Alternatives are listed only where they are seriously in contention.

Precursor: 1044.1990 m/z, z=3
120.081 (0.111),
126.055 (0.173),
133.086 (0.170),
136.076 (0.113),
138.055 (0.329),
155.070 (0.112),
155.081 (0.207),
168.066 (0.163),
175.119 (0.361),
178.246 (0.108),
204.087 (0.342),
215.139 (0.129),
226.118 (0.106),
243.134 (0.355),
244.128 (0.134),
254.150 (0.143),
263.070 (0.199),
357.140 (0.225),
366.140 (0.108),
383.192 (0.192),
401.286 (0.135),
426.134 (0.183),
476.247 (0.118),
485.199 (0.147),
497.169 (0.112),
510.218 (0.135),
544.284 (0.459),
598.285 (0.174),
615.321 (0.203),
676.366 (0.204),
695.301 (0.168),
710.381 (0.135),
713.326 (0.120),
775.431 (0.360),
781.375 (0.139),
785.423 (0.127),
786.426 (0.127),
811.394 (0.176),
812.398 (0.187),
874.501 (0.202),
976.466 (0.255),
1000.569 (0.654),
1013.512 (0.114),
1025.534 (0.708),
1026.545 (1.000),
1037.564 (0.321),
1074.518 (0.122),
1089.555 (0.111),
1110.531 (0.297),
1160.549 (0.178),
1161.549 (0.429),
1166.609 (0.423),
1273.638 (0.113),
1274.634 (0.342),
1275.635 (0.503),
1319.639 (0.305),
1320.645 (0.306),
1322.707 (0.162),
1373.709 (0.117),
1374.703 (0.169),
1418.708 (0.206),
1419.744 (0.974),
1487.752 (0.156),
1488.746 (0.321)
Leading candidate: LEVPPEADGTLLTDLM[Oxidation]PGVEYVVTVTAER (0.90)
Calculated monoisotopic mass: 3129.5791 Da
Precursor mass error: -1.3 ppm
Bond coverage: 10 of 28
Precursor neutral mass: 3129.575 Da
Order not fixed by the main ion series: L1-E2, V3-M16, G18-V19, T24-V25, T26-E28
Peak annotations: 136.076 immonium Y, 175.119 y1, 215.139 a2, 243.134 b2, 254.150 internal-PGV, 383.192 internal-PGVE, 476.247 y4, 510.218 internal-PPEAD, 676.366 y6, 710.381 y13 2+, 775.431 y7, 874.501 y8, 1037.564 y9, 1166.609 y10, 1322.707 y12, 1419.744 y13

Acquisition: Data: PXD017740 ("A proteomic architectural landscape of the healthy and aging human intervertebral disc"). Organism(s): Homo sapiens. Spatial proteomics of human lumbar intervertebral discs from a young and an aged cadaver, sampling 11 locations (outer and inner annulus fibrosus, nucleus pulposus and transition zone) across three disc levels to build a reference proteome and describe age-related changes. Pulverised disc tissue extracted with 4M GuHCl, ethanol precipitated, reduced/alkylated, trypsin/LysC digested, high-pH reversed-phase fractionated into 4 fractions; nanoLC C18 50 cm, Orbitrap Fusion Lumos, positive DDA, HCD, label-free MaxQuant LFQ. The sample: material: intervertebral disc; extract: 4M guanidine hydrochloride extract, tryptic peptides; fraction: high pH reversed-phase fraction 2. Proteins were digested with trypsin. MS/MS on Orbitrap Fusion Lumos, fragmentation by HCD.